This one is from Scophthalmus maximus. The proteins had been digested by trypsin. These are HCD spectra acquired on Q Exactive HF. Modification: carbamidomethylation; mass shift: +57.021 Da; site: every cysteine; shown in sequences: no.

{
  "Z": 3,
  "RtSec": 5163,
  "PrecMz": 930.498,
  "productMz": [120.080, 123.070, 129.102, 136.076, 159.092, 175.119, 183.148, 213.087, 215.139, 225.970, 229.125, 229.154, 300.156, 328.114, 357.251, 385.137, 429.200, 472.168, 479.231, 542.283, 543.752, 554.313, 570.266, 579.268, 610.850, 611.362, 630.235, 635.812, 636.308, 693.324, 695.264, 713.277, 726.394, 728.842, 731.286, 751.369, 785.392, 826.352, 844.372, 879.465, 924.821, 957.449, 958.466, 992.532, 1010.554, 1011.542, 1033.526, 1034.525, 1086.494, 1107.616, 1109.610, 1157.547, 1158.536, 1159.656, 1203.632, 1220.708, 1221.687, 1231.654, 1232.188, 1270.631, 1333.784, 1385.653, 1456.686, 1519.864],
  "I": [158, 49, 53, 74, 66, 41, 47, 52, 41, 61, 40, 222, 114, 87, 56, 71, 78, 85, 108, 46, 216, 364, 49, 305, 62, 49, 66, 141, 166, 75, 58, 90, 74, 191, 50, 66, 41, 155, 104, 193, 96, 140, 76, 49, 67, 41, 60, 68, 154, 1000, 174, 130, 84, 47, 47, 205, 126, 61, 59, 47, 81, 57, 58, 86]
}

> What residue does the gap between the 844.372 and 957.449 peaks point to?
For a gap of 113.077, the match is leucine or isoleucine (L/I), with residue mass 113.084.

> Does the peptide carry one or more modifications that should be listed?
None to report.

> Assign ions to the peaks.
m/z 229.154: y2
m/z 357.251: y3
m/z 1010.554: y9
m/z 1107.616: y10
m/z 554.313: y10²⁺
m/z 1220.708: y11
m/z 610.850: y11²⁺
m/z 1333.784: y12
m/z 1519.864: y14
m/z 1159.656: y22²⁺
m/z 731.286: b8
m/z 844.372: b9
m/z 957.449: b10
m/z 1086.494: b11
m/z 1157.547: b12
m/z 1270.631: b13
m/z 1385.653: b14
m/z 1456.686: b15
m/z 713.277: b8-H2O
m/z 924.821: parent-NH3³⁺
m/z 215.139: internal TL
m/z 300.156: internal ALD
m/z 429.200: internal EALD

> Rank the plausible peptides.
DGNANGTTLLEALDAILPPSRPTDKPL
Posterior probability: 99%
Runners-up: none

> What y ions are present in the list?
y2, y3, y9, y10, y11, y12, y14 and y22.

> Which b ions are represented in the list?
b8, b9, b10, b11, b12, b13, b14 and b15.